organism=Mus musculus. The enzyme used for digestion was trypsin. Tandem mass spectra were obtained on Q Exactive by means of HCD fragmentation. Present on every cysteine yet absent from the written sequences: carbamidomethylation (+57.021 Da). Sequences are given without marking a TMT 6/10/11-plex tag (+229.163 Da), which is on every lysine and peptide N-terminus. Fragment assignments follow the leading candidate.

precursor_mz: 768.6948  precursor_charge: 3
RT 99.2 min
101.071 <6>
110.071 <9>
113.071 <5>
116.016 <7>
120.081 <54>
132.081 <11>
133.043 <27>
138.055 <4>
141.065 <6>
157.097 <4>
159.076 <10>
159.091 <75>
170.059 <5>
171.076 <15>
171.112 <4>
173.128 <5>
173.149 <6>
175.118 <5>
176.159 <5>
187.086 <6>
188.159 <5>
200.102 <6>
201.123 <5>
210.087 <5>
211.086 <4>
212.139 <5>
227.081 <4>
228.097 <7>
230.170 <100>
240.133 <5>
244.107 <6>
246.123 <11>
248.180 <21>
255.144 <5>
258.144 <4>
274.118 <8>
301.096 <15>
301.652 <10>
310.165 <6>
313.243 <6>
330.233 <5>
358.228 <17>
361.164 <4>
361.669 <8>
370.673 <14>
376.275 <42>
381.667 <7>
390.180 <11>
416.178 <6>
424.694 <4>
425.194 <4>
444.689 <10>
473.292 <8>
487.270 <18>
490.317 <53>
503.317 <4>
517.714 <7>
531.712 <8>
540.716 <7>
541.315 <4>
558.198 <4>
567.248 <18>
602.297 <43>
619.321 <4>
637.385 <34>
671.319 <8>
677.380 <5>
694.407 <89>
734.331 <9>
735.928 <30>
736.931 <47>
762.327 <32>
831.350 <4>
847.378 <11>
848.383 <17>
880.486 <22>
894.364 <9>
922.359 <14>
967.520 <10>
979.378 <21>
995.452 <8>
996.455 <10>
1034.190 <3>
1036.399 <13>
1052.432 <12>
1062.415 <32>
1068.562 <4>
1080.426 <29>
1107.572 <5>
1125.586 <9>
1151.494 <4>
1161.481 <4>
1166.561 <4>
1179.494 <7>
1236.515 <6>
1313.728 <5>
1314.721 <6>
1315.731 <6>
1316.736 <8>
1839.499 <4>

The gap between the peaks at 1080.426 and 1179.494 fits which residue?
Observed difference: 99.068. Matching residue: valine (V). Residue mass: 99.068.

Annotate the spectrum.
376.28 is y1 +K; 490.32 is y2 +N; 637.39 is y3 +F; 694.41 is y4 +G; 880.49 is y5 +W; 967.52 is y6 +S; 1068.56 is y7 +T; 1125.59 is y8 +G; 358.23 is b1 +Q; 487.27 is b2 +E; 602.30 is b3 +D; 762.33 is b4 +C; 922.36 is b5 +C; 979.38 is b6 +G; 1080.43 is b7 +T; 1179.49 is b8 +V; 1236.52 is b9 +G; 473.29 is y2-NH3; 677.38 is y4-NH3; 1107.57 is y8-H2O; 1062.42 is b7-H2O; 1161.48 is b8-H2O; 330.23 is a1; 734.33 is a4; 894.36 is a5; 1052.43 is a7; 1151.49 is a8; 141.07 is int(GT-H2O); 157.10 is int(VG); 159.08 is int(GT); 173.13 is int(TV-CO); 201.12 is int(TV); 240.13 is int(GTV-H2O); 244.11 is int(WG); 246.12 is int(SW-CO); 258.14 is int(GTV); 274.12 is int(SW); 101.07 is immonium Q; 120.08 is immonium F; 133.04 is immonium C(cam); 159.09 is immonium W; 230.17 is tag ion

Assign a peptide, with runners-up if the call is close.
QEDCCGTVGTSWGFNK, confident

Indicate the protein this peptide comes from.
Latent-transforming growth factor beta-binding protein 1 (Ltbp1, Q8CG19), residues 570 to 585.

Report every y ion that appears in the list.
y1, y2, y3, y4, y5, y6, y7 and y8.

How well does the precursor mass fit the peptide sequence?
Computed m/z 768.6978, giving -3.9 ppm error.

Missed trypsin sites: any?
No, none.